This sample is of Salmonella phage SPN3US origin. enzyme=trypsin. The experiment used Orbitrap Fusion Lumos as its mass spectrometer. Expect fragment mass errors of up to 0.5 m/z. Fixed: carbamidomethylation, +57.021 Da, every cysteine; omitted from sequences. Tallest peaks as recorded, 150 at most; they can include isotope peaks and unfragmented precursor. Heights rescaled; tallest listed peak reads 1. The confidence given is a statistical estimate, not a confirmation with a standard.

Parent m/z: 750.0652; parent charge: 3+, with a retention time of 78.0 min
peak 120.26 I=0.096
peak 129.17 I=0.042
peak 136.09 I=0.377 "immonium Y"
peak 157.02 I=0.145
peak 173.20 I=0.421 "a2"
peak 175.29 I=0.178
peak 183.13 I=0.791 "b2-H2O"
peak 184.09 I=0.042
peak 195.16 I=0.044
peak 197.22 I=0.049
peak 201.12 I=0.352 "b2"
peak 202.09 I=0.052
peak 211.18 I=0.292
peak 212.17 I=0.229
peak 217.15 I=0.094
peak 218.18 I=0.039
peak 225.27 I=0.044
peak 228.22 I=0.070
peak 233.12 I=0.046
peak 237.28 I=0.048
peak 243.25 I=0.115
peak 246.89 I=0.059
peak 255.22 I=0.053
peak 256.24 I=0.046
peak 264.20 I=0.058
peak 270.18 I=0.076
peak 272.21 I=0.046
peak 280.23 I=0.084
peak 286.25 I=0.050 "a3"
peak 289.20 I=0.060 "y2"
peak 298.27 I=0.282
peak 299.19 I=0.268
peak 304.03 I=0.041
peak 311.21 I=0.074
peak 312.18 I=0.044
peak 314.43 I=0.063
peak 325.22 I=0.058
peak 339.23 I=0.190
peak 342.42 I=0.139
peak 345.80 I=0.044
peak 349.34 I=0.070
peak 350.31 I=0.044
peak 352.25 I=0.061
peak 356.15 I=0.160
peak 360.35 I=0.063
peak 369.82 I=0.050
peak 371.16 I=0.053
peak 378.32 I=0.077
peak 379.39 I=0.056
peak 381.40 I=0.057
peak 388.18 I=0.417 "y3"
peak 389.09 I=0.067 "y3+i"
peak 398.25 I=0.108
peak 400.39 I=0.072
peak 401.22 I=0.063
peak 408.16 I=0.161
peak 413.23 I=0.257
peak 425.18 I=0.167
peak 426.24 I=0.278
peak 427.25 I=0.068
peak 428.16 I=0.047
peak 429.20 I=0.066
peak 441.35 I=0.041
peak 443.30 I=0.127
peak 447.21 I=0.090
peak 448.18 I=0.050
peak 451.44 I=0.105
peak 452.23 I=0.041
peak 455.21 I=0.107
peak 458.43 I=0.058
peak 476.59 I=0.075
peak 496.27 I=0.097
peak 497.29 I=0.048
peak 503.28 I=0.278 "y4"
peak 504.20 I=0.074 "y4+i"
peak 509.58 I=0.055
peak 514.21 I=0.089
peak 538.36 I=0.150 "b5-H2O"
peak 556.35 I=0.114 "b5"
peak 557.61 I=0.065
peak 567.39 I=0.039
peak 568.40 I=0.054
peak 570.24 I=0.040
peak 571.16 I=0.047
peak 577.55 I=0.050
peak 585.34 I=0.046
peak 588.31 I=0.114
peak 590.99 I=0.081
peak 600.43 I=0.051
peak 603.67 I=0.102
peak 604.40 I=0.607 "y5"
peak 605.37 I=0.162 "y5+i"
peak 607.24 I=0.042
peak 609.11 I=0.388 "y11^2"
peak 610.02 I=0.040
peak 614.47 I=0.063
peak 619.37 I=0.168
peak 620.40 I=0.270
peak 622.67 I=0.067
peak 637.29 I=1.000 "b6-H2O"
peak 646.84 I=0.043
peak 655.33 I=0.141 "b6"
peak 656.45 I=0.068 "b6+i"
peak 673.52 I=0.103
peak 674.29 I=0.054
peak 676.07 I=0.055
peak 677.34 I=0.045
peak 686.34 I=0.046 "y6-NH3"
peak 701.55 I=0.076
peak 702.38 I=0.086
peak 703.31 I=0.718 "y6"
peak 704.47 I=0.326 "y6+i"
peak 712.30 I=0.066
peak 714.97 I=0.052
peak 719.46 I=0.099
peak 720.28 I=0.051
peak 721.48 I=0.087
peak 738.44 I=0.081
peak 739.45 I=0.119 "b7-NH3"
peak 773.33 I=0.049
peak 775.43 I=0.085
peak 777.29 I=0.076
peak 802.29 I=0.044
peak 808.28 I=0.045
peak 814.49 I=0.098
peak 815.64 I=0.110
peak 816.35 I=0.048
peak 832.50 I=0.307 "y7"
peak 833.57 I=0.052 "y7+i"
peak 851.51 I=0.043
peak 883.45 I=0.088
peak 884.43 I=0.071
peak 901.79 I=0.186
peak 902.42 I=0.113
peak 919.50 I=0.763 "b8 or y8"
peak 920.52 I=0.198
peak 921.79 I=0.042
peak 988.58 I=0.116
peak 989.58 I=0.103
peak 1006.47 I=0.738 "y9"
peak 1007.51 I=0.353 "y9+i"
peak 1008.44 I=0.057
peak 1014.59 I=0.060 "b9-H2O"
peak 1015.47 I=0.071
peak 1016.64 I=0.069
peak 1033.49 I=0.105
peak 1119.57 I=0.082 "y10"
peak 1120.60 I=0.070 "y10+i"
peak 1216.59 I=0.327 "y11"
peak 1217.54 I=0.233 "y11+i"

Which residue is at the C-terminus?
Arginine [R].

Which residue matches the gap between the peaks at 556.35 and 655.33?
The spacing comes out at 98.98. That corresponds to valine (V), residue mass 99.07.

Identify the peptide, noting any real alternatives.
TVINQVTYLPISSEVTDVNR (99%)

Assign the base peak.
The signal at m/z 637.29 corresponds to b6-H2O, namely the first 6 residues (TVINQV), charge 1+ after loss of water.

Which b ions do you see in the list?
b2, b5 and b6.